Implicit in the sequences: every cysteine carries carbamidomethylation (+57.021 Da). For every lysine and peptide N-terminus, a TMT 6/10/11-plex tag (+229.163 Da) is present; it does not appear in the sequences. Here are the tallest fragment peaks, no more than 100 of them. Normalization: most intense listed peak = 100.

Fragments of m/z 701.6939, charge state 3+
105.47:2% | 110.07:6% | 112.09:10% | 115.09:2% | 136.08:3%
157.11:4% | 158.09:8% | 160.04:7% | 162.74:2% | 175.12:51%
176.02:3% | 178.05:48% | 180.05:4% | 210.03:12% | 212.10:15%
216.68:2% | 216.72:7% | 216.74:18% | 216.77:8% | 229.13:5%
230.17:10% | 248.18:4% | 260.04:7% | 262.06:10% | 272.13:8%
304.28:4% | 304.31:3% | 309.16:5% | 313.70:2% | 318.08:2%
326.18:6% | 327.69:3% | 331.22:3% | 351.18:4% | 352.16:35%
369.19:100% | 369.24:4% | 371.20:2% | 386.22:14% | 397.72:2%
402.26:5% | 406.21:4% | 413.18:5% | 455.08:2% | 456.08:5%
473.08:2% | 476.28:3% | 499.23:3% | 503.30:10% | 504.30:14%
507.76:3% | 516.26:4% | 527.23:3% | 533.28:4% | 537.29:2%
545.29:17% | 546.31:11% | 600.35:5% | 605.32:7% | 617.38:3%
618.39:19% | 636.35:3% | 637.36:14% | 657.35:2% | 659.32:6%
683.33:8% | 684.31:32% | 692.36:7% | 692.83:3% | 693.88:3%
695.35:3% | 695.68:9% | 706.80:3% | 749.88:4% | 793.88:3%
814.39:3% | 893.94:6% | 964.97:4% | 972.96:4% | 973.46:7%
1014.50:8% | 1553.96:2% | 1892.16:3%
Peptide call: SLSHSASDVNRDEISTR (99%)
Mass error: +2.1 ppm
Backbone bonds with an ion: 9 of 16
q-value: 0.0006
Neutral mass: 2102.060 Da
Annotated peaks: 175.12 [y(1) +R], 476.28 [y(4) +IST], 605.32 [y(5) +E], 545.29 [y(9)^2+], 793.88 [y(14)^2+], 893.94 [y(16)^2+ +LS], 327.69 [b(4)^2+], 371.20 [b(5)^2+ +S], 1014.50 [b(8) +ASD], 507.76 [b(8)^2+], 692.36 [b(11)^2+ +VNR], 749.88 [b(12)^2+ +D], 814.39 [b(13)^2+ +E], 964.97 [b(16)^2+ +IST], 157.11 [y(1)-18], 158.09 [y(1)-17], 352.16 [y(6)-17^2+], 973.46 [y(8)-17], 397.72 [b(6)-18^2+], 695.68 [p-18^3+], 110.07 [H immonium], 112.09 [R-17 immonium], 230.17 [cleaved tag]

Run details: Organism of origin: Rattus norvegicus. Experimental condition: material: adenohypophysis; multiplexed conditions: negative control and GnRH (gonadorelin) treated. Proteins were proteolysed with trypsin. Instrument: Q Exactive HF, HCD.